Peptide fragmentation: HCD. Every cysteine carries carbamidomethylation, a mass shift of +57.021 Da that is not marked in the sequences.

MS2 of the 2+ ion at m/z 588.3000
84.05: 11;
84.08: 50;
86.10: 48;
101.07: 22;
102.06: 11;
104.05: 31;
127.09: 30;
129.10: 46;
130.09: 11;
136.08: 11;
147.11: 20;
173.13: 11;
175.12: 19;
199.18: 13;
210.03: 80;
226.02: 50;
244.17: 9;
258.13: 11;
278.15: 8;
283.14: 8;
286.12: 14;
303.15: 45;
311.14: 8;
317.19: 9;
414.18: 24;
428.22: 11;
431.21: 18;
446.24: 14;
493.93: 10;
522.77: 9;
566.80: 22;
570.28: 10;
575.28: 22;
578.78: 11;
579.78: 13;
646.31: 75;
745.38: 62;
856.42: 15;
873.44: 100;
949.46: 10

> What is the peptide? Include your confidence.
[Carbamyl]-MKQVAEEAAR (98%)

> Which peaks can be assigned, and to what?
y1+ 175.12
y3+ 317.19
y4+ 446.24
y5+ 575.28
y6+ 646.31
y7+ 745.38
y8+ 873.44
b2+ 303.15
b3+ 431.21
y8-NH3+ 856.42
b2-NH3+ 286.12
b3-NH3+ 414.18
p-NH3++ 579.78
imm E-H2O 84.05
imm K-NH3 84.08
imm Q 101.07
imm E 102.06
imm M 104.05

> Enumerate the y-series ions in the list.
y1, y3, y4, y5, y6, y7 and y8.

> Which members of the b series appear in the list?
b2 and b3.

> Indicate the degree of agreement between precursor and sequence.
Computed m/z 588.2955, giving +7.6 ppm error.